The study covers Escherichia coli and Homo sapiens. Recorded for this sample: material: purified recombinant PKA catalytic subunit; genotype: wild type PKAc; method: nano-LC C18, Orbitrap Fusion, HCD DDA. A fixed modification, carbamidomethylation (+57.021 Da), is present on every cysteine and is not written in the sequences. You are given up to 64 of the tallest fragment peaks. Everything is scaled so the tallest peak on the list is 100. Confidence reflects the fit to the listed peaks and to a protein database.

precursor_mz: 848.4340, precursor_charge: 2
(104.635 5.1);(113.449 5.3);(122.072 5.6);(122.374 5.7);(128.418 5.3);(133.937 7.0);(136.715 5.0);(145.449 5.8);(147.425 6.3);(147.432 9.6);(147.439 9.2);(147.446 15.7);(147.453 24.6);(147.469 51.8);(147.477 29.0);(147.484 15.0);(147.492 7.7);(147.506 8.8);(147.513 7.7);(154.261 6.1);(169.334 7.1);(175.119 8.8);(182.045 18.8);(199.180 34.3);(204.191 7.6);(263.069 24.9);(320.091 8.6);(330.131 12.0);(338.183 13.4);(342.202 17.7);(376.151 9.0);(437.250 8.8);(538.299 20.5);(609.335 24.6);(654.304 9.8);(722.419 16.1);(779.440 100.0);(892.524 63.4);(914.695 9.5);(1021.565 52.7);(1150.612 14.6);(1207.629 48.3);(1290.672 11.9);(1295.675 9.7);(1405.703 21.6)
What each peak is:
  175.119 y1 +R
  338.183 y2 +Y
  437.250 y3 +V
  538.299 y4 +T
  609.335 y5 +A
  722.419 y6 +L
  779.440 y7 +G
  892.524 y8 +I
  1021.565 y9 +E
  1150.612 y10 +E
  1207.629 y11 +G
  342.202 b3 +LID
  1290.672 y12-CH4SO
  1405.703 y13-CH4SO
  199.180 a2
  263.069 internal DM(+15.99)
  320.091 internal DM(+15.99)G
  376.151 internal IDM(+15.99)
Best match: LIDM(+15.99)GEEIGLATVYR - 0.99
Modifications: oxidation on M4
Molecular formula: C74H122N18O25S
Calculated mass: 1694.8549 Da
Explained intensity: 62%
Order taken from the database: L1-D3